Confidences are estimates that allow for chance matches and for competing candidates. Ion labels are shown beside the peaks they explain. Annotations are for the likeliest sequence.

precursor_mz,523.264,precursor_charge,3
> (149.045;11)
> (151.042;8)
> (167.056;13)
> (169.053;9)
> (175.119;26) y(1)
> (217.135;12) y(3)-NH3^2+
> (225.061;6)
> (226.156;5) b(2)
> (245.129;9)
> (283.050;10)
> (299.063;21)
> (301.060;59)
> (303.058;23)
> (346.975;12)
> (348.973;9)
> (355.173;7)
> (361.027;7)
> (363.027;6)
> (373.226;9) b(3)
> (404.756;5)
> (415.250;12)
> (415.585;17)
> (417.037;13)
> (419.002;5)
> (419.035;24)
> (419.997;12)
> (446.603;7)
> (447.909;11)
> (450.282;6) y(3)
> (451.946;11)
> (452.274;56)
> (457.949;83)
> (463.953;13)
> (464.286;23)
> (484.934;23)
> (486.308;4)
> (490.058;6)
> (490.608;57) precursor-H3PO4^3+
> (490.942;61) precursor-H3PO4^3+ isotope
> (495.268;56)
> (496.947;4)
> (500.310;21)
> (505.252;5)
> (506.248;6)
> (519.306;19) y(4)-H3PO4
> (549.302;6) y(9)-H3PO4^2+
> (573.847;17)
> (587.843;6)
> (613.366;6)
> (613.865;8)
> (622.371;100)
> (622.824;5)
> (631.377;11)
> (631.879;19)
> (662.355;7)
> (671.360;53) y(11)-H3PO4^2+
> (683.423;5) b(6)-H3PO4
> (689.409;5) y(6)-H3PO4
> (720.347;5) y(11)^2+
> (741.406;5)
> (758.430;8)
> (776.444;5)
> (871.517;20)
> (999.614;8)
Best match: KPFKLS[Phospho]GLS[Phospho]FKR [confident, 99%]
Modified residues: phosphorylation on S6 and phosphorylation on S9 | Chemical formula: C67H112N18O21P2 | Share of listed intensity explained: 24% | Cleavages seen: 5 of 11

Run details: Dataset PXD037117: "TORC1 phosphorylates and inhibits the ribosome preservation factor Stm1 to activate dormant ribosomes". Species listed for the study: Saccharomyces cerevisiae and Homo sapiens. The sample: extract: phosphopeptides (Fe(III)-IMAC enrichment). Tandem mass spectra were obtained on Orbitrap Fusion Lumos.